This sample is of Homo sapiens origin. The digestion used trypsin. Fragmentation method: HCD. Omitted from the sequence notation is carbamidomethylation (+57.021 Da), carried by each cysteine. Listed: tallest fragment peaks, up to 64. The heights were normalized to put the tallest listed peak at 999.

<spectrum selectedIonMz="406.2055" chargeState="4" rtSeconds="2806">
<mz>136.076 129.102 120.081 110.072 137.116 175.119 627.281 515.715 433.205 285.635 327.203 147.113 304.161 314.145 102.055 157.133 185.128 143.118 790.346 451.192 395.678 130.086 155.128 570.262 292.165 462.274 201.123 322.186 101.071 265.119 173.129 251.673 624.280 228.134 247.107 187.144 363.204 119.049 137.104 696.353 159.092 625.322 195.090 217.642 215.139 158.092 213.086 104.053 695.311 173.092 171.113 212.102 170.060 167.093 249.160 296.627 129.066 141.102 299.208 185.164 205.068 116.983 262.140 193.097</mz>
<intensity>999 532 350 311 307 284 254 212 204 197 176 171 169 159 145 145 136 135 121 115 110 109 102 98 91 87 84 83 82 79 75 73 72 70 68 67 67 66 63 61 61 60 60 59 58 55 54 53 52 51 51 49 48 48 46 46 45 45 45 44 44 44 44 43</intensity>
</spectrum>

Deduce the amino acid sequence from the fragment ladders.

For precursor m/z 406.2055 and charge 4+: neutral mass 1620.793 Da.

The y ions, taken from the C-terminus, build up from water plus a proton (19.018):
y1 175.119: +156.101 = R
y2 304.161: +129.042 = E
y3 433.205: +129.044 = E
y4 570.262: +137.057 = H
y5 627.281: +57.019 = G
y6 790.346: +163.065 = Y
Taking the last y ion from MH+ leaves 831.45 = a stretch that the mass alone does not identify

b-ion ladder, read starting at the N-terminus, from a single proton (1.007):
b2 292.165: +291.158 = possibly K + Y
b3 363.204: +71.039 = A
b4 462.274: +99.070 = V

The complement of y 790.346 lies 370.19 from b 462.274: a stretch that the mass alone does not identify

These singly charged ions give only part of the sequence: {291.158}AV{370.19}YGHEER.

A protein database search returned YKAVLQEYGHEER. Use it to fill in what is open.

YK weighs 291.158, for the gap of 291.158.
LQE weighs 370.185, for the gap of 370.19.
Whole peptide: calculated 1620.790 Da, measured 1620.793.

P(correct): 99%
Annotated peaks:
101.071 → imm Q
102.055 → imm E
110.072 → imm H
136.076 → imm Y
143.118 → int. AV-CO
158.092 → y1-NH3
171.113 → int. AV
175.119 → y1
285.635 → y4(2+)
292.165 → b2
299.208 → int. KAV
304.161 → y2
314.145 → y5(2+)
363.204 → b3
395.678 → y6(2+)
433.205 → y3
451.192 → y7-H2O(2+)
462.274 → b4
515.715 → y8-NH3(2+)
570.262 → y4
627.281 → y5
790.346 → y6